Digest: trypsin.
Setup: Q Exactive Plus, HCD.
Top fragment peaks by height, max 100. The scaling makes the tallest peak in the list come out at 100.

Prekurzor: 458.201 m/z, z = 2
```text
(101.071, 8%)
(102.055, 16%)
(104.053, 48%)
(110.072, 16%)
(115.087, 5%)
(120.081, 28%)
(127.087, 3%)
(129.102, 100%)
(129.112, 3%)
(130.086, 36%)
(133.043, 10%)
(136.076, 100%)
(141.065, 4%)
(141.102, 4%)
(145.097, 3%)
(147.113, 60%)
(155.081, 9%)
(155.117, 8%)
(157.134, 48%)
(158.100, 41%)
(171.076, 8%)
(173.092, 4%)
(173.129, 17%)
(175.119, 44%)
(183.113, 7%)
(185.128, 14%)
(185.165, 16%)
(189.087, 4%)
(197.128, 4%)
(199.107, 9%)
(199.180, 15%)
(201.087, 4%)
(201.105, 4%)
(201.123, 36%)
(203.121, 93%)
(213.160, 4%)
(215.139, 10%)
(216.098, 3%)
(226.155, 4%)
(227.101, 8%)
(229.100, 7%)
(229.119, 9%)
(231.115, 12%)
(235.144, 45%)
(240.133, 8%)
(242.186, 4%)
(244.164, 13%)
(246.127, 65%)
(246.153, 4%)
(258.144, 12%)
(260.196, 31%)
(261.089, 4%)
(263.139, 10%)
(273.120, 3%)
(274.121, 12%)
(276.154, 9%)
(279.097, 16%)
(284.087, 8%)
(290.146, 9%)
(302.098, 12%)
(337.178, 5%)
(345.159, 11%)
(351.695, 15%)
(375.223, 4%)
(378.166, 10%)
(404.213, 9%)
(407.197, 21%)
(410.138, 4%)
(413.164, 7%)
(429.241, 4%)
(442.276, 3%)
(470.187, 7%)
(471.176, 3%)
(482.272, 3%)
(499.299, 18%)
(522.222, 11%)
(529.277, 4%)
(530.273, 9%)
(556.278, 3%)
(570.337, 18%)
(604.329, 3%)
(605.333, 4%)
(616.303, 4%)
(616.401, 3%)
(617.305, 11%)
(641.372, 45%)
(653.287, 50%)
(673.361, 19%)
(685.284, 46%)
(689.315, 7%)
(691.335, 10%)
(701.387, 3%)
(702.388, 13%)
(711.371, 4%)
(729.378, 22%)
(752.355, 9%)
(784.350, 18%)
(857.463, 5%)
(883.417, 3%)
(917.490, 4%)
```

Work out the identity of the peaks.
102.055 is Imm-E; 104.053 is Imm-M; 129.102 is y1-H2O; 130.086 is y1-NH3; 136.076 is Imm-Y; 147.113 is y1; 203.121 is a2; 231.115 is b2; 258.144 is y2-H2O; 276.154 is y2; 378.166 is internal VYD; 407.197 is y3; 410.138 is internal YDM; 522.222 is y4; 685.284 is y5; 784.350 is y6

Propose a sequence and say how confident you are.
MVYDMEK, almost certain, 99%

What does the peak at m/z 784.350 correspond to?
The signal at m/z 784.350 corresponds to y6, namely the last 6 residues (VYDMEK), charge 1+.

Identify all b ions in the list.
b2.